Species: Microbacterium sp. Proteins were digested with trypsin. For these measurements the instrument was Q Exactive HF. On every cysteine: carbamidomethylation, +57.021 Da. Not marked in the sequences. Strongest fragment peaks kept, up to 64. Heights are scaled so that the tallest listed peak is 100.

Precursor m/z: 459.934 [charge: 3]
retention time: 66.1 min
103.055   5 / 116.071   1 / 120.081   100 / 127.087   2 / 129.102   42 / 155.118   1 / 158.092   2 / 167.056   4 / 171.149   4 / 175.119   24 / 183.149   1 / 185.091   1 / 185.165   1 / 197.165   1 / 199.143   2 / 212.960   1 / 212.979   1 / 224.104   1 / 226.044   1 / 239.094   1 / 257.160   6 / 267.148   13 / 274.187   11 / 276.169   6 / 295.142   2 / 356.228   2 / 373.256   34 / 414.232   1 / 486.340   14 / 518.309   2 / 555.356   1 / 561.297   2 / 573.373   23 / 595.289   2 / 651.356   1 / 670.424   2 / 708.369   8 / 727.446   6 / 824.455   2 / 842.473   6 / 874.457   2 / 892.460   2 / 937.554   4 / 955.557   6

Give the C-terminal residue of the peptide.
Arginine, symbol R.

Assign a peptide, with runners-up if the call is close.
{"FFKIDGPSIVVR": 0.99}

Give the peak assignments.
120.081 [F immonium], 158.092 [y1-NH3], 171.149 [internal VV-CO], 175.119 [y1], 185.091 [internal PS], 199.143 [internal VV], 257.160 [y2-NH3], 267.148 [a2], 274.187 [y2], 276.169 [internal FK], 295.142 [b2], 356.228 [y3-NH3], 373.256 [y3], 414.232 [internal KIDG], 486.340 [y4], 518.309 [b4-H2O], 555.356 [y5-H2O], 573.373 [y5], 651.356 [b5], 670.424 [y6], 708.369 [b6], 727.446 [y7], 824.455 [y8-H2O], 842.473 [y8], 892.460 [b8], 937.554 [y9-H2O], 955.557 [y9]